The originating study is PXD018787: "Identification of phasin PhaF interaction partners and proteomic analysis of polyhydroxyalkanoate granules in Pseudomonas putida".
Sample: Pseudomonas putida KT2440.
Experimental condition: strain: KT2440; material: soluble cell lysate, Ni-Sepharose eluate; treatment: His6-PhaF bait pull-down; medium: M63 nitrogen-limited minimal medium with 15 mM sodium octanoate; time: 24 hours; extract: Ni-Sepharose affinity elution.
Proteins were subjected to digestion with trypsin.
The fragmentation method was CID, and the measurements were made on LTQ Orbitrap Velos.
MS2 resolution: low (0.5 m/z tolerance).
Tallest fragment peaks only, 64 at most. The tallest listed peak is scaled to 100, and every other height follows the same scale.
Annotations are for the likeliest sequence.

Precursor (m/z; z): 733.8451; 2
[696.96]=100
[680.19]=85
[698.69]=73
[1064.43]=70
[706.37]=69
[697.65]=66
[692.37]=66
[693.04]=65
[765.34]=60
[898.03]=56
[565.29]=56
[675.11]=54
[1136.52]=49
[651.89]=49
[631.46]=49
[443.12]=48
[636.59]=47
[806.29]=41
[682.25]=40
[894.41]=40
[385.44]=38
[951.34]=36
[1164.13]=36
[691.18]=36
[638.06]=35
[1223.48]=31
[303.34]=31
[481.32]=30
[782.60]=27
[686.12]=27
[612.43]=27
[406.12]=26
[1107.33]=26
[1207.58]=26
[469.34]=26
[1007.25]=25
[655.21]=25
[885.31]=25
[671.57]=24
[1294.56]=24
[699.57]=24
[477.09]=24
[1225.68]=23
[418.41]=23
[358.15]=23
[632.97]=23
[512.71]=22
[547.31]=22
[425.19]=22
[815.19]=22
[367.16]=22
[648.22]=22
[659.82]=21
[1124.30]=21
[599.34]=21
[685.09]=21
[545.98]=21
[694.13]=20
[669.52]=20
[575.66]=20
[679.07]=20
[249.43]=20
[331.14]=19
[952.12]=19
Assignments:
- 565.29: y4
- 765.34: y6
- 894.41: y7
- 1136.52: y9
- 1223.48: y10
- 612.43: y10(2+)
- 331.14: b2
- 547.31: y4-H2O
ID: (cam)-WSELEEAFDKR
P(correct): 0.80
Measured neutral mass: 1465.676 Da